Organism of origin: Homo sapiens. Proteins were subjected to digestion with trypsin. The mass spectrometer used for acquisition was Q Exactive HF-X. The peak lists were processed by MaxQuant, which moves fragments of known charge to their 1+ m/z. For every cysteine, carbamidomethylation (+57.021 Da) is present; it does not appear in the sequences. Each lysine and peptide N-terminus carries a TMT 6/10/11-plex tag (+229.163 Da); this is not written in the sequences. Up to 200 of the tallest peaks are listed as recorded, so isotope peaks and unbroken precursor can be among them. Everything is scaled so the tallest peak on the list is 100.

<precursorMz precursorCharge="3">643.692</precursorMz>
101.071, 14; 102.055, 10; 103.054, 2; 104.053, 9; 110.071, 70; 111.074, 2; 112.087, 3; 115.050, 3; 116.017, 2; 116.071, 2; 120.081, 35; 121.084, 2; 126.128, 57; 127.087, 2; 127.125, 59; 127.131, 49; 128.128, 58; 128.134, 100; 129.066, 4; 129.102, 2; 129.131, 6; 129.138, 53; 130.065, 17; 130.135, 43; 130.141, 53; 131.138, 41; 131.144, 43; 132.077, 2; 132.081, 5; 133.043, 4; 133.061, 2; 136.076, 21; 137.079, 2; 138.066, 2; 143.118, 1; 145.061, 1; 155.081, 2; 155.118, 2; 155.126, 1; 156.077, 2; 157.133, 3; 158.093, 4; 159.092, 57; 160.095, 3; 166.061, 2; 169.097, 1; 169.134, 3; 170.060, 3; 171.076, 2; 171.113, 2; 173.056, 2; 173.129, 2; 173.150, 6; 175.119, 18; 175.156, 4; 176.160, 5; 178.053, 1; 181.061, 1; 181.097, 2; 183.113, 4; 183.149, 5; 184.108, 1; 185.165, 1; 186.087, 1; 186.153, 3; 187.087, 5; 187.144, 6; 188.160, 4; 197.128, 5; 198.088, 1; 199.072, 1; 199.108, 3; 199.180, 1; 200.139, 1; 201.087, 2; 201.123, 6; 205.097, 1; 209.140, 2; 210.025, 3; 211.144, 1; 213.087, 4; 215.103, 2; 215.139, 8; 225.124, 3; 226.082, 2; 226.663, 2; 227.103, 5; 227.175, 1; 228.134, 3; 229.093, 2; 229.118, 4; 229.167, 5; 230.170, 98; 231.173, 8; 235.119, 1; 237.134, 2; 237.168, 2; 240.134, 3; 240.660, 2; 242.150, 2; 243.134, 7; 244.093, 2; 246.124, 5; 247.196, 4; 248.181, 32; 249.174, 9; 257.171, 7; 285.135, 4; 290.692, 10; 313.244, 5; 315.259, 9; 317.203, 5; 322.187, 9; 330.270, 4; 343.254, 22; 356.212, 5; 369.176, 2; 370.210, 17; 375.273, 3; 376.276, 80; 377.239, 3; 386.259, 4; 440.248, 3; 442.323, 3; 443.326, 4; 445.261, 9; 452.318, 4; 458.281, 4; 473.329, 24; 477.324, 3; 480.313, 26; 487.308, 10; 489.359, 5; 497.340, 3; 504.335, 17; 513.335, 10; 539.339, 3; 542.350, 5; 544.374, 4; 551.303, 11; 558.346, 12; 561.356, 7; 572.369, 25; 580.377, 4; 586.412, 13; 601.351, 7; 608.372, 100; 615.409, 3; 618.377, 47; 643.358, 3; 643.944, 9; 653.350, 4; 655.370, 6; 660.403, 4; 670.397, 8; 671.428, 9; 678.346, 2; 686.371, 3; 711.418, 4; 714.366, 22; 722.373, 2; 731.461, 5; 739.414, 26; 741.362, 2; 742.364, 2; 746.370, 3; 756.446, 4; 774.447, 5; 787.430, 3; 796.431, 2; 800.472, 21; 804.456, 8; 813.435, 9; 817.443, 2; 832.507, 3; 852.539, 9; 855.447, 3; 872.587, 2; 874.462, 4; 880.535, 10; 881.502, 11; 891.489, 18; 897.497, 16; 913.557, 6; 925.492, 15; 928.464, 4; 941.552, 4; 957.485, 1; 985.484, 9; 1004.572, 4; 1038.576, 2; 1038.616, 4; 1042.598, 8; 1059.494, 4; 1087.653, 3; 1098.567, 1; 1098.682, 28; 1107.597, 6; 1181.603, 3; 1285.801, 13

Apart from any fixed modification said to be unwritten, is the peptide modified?
Modifications to report: none.

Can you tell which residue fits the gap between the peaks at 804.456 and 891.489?
Gap of 87.033 observed, consistent with residue mass 87.032 for serine (S).

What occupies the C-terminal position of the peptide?
Lysine (K)

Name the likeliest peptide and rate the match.
LHQMWLSWNQK
Reliability: 99%
Could also be: none in contention

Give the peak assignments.
101.071 -> imm Q, 104.053 -> imm M, 110.071 -> imm H, 111.074 -> imm H iso1, 126.128 -> reporter, 127.125 -> reporter, 127.131 -> reporter, 128.128 -> reporter, 128.134 -> reporter, 129.131 -> reporter, 129.138 -> reporter, 130.135 -> reporter, 130.141 -> reporter, 131.138 -> reporter, 131.144 -> reporter, 159.092 -> imm W, 160.095 -> imm W iso1, 173.129 -> LS-CO internal, 183.113 -> LS-H2O internal, 201.123 -> LS internal, 230.170 -> tag ion, 231.173 -> tag ion iso1, 240.660 -> b2 2+, 315.259 -> a1, 343.254 -> b1, 370.210 -> b4 2+, 376.276 -> y1, 452.318 -> a2, 480.313 -> b2, 487.308 -> y2-NH3, 504.335 -> y2, 580.377 -> a3, 601.351 -> y3-NH3, 608.372 -> b3, 618.377 -> y3, 711.418 -> a4, 739.414 -> b4, 787.430 -> y4-NH3, 804.456 -> y4, 874.462 -> y5-NH3, 891.489 -> y5, 897.497 -> a5, 925.492 -> b5, 1004.572 -> y6, 1038.576 -> b6, 1107.597 -> b7-H2O